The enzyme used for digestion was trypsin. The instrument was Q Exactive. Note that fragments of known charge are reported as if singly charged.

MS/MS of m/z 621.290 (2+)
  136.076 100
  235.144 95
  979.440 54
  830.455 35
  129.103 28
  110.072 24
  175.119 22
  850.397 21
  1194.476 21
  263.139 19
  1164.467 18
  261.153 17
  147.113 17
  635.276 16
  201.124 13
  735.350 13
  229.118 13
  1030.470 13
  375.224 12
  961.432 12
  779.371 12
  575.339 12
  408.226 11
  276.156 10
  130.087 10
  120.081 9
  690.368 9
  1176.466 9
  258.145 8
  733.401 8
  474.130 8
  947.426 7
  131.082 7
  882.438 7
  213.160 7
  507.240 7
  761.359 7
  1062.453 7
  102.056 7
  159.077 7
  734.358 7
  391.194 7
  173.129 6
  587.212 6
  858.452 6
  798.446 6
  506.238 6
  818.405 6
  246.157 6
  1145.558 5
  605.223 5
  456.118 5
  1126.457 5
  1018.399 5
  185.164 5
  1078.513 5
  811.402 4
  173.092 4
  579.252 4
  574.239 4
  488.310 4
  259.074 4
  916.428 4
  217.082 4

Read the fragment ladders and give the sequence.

With m/z 621.290 and charge 2+, the precursor has a neutral mass of 1240.565 Da.

From the C-terminus, the y series, with water plus one proton (19.018) as its origin:
y1 147.113: +128.095 = K
y2 276.156: +129.043 = E
y3 375.224: +99.068 = V
y4 488.310: +113.086 = L/I
y5 575.339: +87.029 = S
y6 690.368: +115.029 = D
y7 850.397: +160.029 = C(+57.02)
y8 979.440: +129.043 = E
y9 1078.513: +99.073 = V
What remains between the final y ion and the whole peptide (MH+)? 163.06 = Y

The peptide YVEC[Carbamidomethyl]DSLVEK is the match, with a theoretical mass of 1240.565 Da. These steps cannot tell L from I.

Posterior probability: 0.99
Fragment ions: [(147.113, "y1"), (276.156, "y2"), (375.224, "y3"), (488.310, "y4"), (575.339, "y5"), (690.368, "y6"), (850.397, "y7"), (979.440, "y8"), (1078.513, "y9"), (263.139, "b2"), (129.103, "y1-H2O"), (130.087, "y1-NH3"), (258.145, "y2-H2O"), (961.432, "y8-H2O"), (235.144, "a2"), (173.129, "SL-CO internal"), (185.164, "LV-CO internal"), (201.124, "SL internal"), (213.160, "LV internal"), (229.118, "VE internal"), (102.056, "immonium E"), (136.076, "immonium Y")]